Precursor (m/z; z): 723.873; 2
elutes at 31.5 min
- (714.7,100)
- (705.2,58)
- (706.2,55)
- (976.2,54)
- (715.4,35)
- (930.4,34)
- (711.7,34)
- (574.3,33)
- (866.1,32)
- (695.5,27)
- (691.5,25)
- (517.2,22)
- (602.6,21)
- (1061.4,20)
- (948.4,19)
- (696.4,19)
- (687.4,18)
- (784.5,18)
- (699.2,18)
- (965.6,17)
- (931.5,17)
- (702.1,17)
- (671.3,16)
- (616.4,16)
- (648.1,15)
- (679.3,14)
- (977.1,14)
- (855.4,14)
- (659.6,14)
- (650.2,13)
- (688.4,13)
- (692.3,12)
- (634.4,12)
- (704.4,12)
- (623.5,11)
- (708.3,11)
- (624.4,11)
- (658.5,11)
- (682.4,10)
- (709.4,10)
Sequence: NTGIIC[Carbamidomethyl]TIGPASRS
Posterior probability: 99%
Elemental formula: C59H103N19O21S; Explained intensity: 32%; Bond coverage: 6 of 13; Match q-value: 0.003; Specificity: one end was not made by the enzyme; Residues the ladder does not order: N1-T2, G3-I4, C6-T7, P10-S14
Peak annotations:
y5	517.2
y6 +G	574.3
y7 +I	687.4
y9 +C[Carbamidomethyl]T	948.4
y10 +I	1061.4
y12²⁺ +GI	616.4
b9	930.4
b8-H2O	855.4
precursor-H2O²⁺	714.7
b9 13C	931.5

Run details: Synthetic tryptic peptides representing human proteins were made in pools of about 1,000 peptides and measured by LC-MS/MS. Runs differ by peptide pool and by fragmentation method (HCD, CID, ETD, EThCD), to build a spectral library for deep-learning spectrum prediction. Recorded for this sample: run type: standard; material: synthetic tryptic peptide pool. Fragmentation: CID; instrument: Orbitrap Fusion ETD. Fragment masses are of low resolution, good to about 0.5 m/z. Material: synthetic peptides.